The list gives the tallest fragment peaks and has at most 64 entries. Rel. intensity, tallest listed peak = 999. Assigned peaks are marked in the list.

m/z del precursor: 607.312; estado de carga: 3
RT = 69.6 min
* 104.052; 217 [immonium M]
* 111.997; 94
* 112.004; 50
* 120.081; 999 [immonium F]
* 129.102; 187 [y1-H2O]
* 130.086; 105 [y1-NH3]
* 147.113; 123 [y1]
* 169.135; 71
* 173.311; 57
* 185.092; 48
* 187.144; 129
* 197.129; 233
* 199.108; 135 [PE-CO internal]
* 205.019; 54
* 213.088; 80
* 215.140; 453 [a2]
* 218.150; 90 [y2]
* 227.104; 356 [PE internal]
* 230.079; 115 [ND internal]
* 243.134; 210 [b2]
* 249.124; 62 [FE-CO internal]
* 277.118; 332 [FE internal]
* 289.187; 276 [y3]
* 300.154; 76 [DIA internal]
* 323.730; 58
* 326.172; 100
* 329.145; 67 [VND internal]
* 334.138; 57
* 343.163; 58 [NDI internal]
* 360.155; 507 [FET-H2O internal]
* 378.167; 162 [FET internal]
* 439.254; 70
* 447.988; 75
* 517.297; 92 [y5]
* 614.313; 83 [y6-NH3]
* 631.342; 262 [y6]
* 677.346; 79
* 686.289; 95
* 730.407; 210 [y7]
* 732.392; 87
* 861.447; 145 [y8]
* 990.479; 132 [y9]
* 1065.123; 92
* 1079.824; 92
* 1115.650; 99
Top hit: EIFETLPEMVNDIAAK [99%]
Modifications: none
Formula: C81H130N18O27S
Bonds covered: 9 of 15
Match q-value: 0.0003
From protein: Electron transfer flavoprotein-quinoneoxidoreductase ydiS (TPE_1241, S6A3N8)
Protein positions: 376-391
Measured neutral mass: 1818.914 Da

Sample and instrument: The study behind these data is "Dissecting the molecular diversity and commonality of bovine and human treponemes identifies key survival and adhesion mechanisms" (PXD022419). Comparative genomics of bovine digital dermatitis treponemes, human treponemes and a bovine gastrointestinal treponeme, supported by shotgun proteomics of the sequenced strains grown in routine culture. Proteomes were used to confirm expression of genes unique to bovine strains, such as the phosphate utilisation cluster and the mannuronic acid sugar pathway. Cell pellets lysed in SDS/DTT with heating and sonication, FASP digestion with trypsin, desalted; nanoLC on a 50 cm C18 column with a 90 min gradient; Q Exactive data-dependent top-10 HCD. Sample conditions: organism: Treponema pedis; material: cell pellet. Proteins were cut into peptides with trypsin. Instrument | Q Exactive.